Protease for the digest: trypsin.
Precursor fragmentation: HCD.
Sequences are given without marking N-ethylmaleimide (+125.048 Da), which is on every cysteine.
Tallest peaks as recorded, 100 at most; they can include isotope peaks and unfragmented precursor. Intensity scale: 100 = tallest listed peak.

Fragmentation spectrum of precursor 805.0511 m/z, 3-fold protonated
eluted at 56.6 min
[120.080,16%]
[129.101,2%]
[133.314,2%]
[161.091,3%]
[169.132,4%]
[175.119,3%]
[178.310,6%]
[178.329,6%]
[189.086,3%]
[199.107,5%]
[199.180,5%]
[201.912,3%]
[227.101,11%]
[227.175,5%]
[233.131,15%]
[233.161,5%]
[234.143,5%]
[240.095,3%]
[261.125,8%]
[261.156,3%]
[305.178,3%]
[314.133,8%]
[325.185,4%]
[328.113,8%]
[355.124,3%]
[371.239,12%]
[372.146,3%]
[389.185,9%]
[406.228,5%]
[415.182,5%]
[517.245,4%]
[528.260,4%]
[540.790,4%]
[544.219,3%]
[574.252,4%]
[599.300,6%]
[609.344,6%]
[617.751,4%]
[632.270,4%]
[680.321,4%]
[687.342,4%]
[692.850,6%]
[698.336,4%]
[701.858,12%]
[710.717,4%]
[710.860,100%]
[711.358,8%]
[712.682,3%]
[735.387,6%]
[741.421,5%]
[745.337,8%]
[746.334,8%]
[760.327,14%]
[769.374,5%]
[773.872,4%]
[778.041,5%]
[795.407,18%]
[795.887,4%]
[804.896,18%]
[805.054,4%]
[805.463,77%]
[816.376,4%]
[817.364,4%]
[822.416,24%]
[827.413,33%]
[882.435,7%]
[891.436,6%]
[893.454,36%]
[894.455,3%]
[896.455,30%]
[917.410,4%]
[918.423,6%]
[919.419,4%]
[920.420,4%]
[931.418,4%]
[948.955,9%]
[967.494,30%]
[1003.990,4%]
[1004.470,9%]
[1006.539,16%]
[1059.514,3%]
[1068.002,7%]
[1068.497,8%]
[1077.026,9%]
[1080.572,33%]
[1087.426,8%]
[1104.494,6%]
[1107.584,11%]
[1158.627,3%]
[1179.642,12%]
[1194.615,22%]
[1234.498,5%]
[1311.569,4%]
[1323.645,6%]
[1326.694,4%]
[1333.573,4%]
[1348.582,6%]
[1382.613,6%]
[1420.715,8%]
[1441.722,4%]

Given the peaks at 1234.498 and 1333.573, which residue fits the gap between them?
The difference is 99.075, which corresponds to valine (V), residue mass 99.068.

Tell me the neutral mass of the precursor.
By the relation M = (m/z − 1.00728) × 3, M is 2412.131 Da.

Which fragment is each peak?
175.119 y1 | 371.239 y3 | 609.344 y5 | 305.178 y5²⁺ | 795.407 y7 | 896.455 y8 | 967.494 y9 | 1080.572 y10 | 540.790 y10²⁺ | 1179.642 y11 | 1326.694 y12 | 1441.722 y13 | 827.413 y15²⁺ | 891.436 y16²⁺ | 948.955 y17²⁺ | 1077.026 y19²⁺ | 261.125 b2 | 389.185 b3 | 517.245 b4 | 632.270 b5 | 760.327 b6 | 1087.426 b9 | 1234.498 b10 | 1333.573 b11 | 882.435 y16-H2O²⁺ | 1003.990 y18-H2O²⁺ | 1004.470 y18-NH3²⁺ | 1068.002 y19-H2O²⁺ | 325.185 b3-CH4SO | 233.131 a2 | 805.054 parent³⁺ | 328.113 internal PDD | 574.252 internal PDDFV | 120.080 imm. F | 1068.497 y19-H2O²⁺ iso1

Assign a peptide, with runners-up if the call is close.
M(+15.99)LQQDQPDDFVLATGETHPVR
Probability correct: 99%
Apparently also in the isolation window: TSPESTLASSLETASK, charge 2, m/z 804.90; its peaks: 189.086 b2 | 234.143 y2 | 406.228 y4 | 415.182 b4 | 735.387 y7 | 822.416 y8 | 893.454 y9 | 1006.539 y10 | 1107.584 y11 | 1194.615 y12 | 1420.715 y14